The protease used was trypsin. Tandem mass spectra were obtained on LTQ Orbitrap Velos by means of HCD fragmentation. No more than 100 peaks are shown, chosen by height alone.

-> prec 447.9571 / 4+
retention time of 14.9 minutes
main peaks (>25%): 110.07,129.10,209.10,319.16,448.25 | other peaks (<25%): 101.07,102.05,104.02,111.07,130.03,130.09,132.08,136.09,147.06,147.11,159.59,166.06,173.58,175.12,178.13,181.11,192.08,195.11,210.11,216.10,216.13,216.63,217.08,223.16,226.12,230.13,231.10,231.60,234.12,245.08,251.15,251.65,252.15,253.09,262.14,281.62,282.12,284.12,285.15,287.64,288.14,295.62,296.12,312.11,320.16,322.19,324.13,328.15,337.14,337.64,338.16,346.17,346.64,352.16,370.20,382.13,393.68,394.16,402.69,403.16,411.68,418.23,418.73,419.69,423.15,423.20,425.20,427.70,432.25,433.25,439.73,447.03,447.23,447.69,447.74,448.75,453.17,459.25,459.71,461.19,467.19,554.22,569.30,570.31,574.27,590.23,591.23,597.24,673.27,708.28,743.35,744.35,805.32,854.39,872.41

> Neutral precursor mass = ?
Subtract 1.00728 from the m/z and multiply the result by 4: 1787.799 Da.

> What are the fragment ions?
mz,ion
147.11,y1
262.14,y2
319.16,y3
432.25,y4
569.30,y5
285.15,y5++
743.35,y6
419.69,y14++++
251.15,b2
322.19,b3
459.25,b4
230.13,b4++
574.27,b5
287.64,b5++
352.16,b6++
402.69,b7++
459.71,b8++
129.10,y1-H2O
130.09,y1-NH3
427.70,y7-NH3++
393.68,b7-H2O++
223.16,a2
181.11,int(HA-CO)
209.10,int(HA)
216.10,int(TN)
217.08,int(DE-CO)
231.10,int(ET)
245.08,int(DE)
253.09,int(HD)
284.12,int(C[Propionamide]H-CO)
312.11,int(C[Propionamide]H)
324.13,int(AHD)
382.13,int(HDE)
423.20,int(HIGD)
425.20,int(C[Propionamide]HI)
453.17,int(AHDE)
461.19,int(HAHD)
554.22,int(NQC[Propionamide]H)
101.07,imm Q
102.05,imm E
110.07,imm H
111.07,imm H iso1
210.11,int(HA) iso1
252.15,b2 iso1
288.14,b5++ iso1
320.16,y3 iso1
433.25,y4 iso1
570.31,y5 iso1
744.35,y6 iso1

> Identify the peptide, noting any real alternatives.
LHAHDETNQC[Propionamide]HIGDK
Match probability: 0.90